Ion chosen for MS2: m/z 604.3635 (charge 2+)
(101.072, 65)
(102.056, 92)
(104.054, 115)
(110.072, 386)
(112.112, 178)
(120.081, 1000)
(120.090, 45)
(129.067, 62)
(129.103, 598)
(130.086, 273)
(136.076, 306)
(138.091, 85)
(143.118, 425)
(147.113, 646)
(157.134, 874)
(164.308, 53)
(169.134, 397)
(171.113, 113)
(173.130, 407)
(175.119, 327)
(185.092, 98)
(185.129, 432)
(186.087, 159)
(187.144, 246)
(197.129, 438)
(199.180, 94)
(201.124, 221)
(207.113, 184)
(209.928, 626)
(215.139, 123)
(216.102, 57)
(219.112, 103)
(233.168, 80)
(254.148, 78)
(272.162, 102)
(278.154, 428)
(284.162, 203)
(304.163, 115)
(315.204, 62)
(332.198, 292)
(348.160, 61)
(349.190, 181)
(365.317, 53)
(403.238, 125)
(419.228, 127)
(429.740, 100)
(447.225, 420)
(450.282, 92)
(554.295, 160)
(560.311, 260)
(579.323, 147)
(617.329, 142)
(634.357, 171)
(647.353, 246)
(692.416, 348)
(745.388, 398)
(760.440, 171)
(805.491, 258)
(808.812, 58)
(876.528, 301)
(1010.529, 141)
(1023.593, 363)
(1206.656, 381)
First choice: ALFAILEFRK, secure
Modified residues: none
Chemical formula: C59H94N14O13
Calculated monoisotopic mass: 1206.7125 Da
Observed mass: 1206.712 Da
Order not shown by the fragments: A1-L2, F8-R9
Fragment matches:
147.11 → y1
450.28 → y3
579.32 → y4
692.42 → y5
805.49 → y6
876.53 → y7
1023.59 → y8
185.13 → b2
332.20 → b3
403.24 → b4
129.10 → y1-H2O
130.09 → y1-NH3
157.13 → a2
102.06 → imm E
120.08 → imm F

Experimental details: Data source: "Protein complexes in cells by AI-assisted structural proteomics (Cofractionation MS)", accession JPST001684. The sample was sourced from Bacillus subtilis subsp. subtilis str. 168. Conditions of this sample: strain: 168. Enzyme used for proteolysis: trypsin. MS/MS acquired on Q Exactive.